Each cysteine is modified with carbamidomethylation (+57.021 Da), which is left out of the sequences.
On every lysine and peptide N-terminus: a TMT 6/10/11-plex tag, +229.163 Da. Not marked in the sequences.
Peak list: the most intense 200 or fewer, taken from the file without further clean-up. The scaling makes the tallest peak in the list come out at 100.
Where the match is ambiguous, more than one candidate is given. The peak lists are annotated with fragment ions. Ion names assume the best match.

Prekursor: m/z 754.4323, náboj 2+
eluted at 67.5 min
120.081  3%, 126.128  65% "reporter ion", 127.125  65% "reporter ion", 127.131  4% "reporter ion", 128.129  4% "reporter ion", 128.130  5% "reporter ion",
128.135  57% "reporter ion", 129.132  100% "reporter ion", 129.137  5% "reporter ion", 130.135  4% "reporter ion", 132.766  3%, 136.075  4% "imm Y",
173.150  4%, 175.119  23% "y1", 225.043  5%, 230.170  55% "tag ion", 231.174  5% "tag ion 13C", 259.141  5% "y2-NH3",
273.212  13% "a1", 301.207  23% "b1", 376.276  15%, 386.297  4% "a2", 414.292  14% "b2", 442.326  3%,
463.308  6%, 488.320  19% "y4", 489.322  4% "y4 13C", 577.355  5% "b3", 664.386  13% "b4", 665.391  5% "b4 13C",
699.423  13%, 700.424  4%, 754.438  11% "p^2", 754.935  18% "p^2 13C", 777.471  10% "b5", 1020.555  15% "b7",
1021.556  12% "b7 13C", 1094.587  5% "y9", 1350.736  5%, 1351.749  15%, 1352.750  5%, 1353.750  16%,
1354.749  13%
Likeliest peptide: ALYSLQDIVTR
Estimated confidence: 0.99
Formula: C65[13C]4H115N16[15N]O20 | Calculated mass: 1506.8609 Da | Precursor error: -7.2 ppm | Intensity explained: 84% | Backbone bonds with an ion: 7 of 10 | From protein: Pericentriolar material 1 protein isoform X1 (pcm1, A0AC58GAP5) | Taxon: Danio rerio | Residues the ladder does not order: Q6-D7, I8-T10

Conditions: Sample organism: Danio rerio. Recorded for this sample: material: testis; time: 21 days exposure. Proteins were subjected to digestion with trypsin. Spectra were acquired on Q Exactive.